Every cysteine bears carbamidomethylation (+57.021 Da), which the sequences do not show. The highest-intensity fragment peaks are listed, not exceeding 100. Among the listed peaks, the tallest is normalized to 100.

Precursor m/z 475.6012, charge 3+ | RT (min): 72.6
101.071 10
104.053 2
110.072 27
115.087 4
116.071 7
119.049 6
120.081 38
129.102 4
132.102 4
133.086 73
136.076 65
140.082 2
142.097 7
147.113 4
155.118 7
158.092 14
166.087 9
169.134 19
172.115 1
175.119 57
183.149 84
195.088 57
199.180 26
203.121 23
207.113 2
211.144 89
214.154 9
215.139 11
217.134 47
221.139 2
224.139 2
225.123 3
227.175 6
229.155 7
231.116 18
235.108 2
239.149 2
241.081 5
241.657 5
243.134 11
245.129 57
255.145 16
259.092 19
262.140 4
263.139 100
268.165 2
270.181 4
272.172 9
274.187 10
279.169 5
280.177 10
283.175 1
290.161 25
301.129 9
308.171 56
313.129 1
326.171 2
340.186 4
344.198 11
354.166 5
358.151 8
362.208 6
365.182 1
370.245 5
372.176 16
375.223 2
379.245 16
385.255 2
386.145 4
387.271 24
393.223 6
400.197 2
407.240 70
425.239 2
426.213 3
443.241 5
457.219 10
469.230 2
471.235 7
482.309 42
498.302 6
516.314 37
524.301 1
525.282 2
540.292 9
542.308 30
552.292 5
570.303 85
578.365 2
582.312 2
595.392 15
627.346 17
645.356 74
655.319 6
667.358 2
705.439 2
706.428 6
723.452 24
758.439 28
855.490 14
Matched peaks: 570.303 (b5+), 645.356 (y5+), 407.240 (b4+), 136.076 (Imm-Y), 175.119 (y1+), 195.088 (b2+), 308.171 (b3+), 516.314 (y4+), 542.308 (a5+), 758.439 (y6+), 110.072 (Imm-H), 290.161 (b3-H2O+), 387.271 (y3+), 627.346 (y5-H2O+), 379.245 (a4+), 372.176 (int(LEE)), 855.490 (y7+), 158.092 (y1-NH3+), 274.187 (y2+), 280.177 (a3+), 498.302 (y4-H2O+), 354.166 (int(LEE-H2O)), 370.245 (y3-NH3+), 552.292 (b5-H2O+), 340.186 (int(PLE)), 270.181 (int(GIV)), 469.230 (int(PLEE)), 582.312 (int(PLEEL)), 667.358 (b6+)
ID: HGIVYPLEELVR
Posterior probability: 0.99
Modifications: none; Molecular formula: C66H105N17O18; Calculated monoisotopic mass: 1423.7823 Da; Precursor mass error: -0.4 ppm; Intensity explained: 45%; Bonds covered: 10 of 11; From protein: Low specificity L-threonine aldolase (GLY1, P37303); Residues: 156-167; Observed mass: 1423.782 Da; Termini: one end was not made by the enzyme; Stretches of unproven order: H1-G2

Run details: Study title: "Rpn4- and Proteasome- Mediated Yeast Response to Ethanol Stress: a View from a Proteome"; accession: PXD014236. Origin (species): Saccharomyces cerevisiae. Baker's yeast strains (wild type, RPN4 deletion, and reduced-proteasome PRE1 promoter mutant) were exposed briefly to ethanol. The proteomes were compared to see how the ubiquitin-proteasome system and Rpn4 shape the ethanol stress response. The sample: medium: YPD. Protease for the digest: trypsin. Mass spectrometer used: Q Exactive HF.